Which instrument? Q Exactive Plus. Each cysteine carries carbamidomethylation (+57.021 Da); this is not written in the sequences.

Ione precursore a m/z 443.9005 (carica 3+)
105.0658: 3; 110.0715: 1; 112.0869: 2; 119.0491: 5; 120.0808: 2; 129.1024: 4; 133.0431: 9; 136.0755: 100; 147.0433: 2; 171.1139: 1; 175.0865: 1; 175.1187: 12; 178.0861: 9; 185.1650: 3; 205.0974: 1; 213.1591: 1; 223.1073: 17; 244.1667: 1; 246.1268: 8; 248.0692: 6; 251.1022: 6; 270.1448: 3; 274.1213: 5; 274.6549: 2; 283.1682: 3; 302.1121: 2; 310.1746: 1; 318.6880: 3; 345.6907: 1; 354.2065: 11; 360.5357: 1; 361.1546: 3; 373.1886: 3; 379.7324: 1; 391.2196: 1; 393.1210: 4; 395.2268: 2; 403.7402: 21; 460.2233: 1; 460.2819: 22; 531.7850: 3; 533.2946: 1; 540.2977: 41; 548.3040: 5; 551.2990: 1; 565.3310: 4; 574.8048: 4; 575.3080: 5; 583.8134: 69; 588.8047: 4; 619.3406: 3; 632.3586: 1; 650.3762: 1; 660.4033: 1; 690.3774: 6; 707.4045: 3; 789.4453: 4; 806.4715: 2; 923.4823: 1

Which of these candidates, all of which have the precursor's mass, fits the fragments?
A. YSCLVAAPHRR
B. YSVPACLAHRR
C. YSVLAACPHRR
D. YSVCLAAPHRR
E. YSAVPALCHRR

Answer: A, YSCLVAAPHRR. Ion matches (b and y): 12 for A, 4 for B, 6 for C, 9 for D and 4 for E.

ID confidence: 99%
Matched peaks: 110.0715 = Imm-H, 112.0869 = Imm-R-NH3, 133.0431 = Imm-C(cam), 136.0755 = Imm-Y, 171.1139 = internal-VA, 175.1187 = y(1), 185.1650 = internal-LV-CO, 213.1591 = internal-LV, 223.1073 = a(2), 246.1268 = internal-CL-CO, 248.0692 = internal-SC, 251.1022 = b(2), 274.1213 = internal-CL, 274.6549 = y(4)-NH3(2+), 283.1682 = y(4)(2+), 310.1746 = y(5)-NH3(2+), 318.6880 = y(5)(2+), 345.6907 = y(6)-NH3(2+), 354.2065 = y(6)(2+), 360.5357 = y(9)(3+), 361.1546 = internal-SCL, 373.1886 = internal-CLV, 391.2196 = internal-PHR, 393.1210 = b(3)-H2O, 395.2268 = y(7)-NH3(2+), 403.7402 = y(7)(2+), 460.2233 = internal-SCLV, 460.2819 = y(8)(2+), 531.7850 = y(9)-NH3(2+), 540.2977 = y(9)(2+), 548.3040 = y(4)-NH3, 565.3310 = y(4), 574.8048 = y(10)-H2O(2+), 575.3080 = y(10)-H2O(2+)+i, 583.8134 = y(10)(2+), 619.3406 = y(5)-NH3, 690.3774 = y(6)-NH3, 707.4045 = y(6), 789.4453 = y(7)-NH3, 806.4715 = y(7)